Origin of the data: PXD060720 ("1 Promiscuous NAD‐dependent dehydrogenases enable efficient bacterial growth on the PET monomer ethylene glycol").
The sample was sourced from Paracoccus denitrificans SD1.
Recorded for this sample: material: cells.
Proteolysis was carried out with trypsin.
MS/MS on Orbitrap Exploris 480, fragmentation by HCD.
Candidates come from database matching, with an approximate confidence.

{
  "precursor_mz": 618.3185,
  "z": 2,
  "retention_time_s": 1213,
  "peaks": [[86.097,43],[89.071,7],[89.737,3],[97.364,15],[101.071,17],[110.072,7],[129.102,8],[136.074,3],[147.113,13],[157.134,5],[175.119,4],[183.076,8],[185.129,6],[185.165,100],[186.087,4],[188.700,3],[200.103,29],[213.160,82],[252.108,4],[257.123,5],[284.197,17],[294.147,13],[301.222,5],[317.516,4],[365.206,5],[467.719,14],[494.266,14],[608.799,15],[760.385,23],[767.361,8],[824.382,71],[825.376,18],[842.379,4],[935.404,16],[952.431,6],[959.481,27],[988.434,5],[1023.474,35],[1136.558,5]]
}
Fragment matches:
m/z 147.113: y1 +K
m/z 294.147: y2 +M[Oxidation]
m/z 494.266: y4 +SI
m/z 767.361: y7 +SAD
m/z 824.382: y8 +G
m/z 952.431: y9 +Q
m/z 1023.474: y10 +A
m/z 1136.558: y11 +L
m/z 213.160: b2 +VL
m/z 284.197: b3 +A
m/z 129.102: y1-H2O
m/z 760.385: y8-CH4SO
m/z 935.404: y9-NH3
m/z 467.719: y9-H2O 2+
m/z 959.481: y10-CH4SO
m/z 185.165: a2
m/z 157.134: LA-CO internal
m/z 185.129: LA internal
m/z 186.087: QG internal
m/z 200.103: AQ internal
m/z 257.123: AQG internal
m/z 86.097: Imm-L/I
m/z 101.071: Imm-Q
Best hit: VLAQGSADSIM[Oxidation]K
Estimated probability: 0.99
Next best: none
Theoretical neutral mass: 1234.6227 Da | Precursor error: -0.2 ppm | Share of listed intensity explained: 83% | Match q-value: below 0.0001 | Protein match: Amino acid/amide ABC transporter ATP-binding protein 1, HAAT family (Pden_3931, A1B903) | Position in protein: 237-248 | Order taken from the database: S6-D8, S9-I10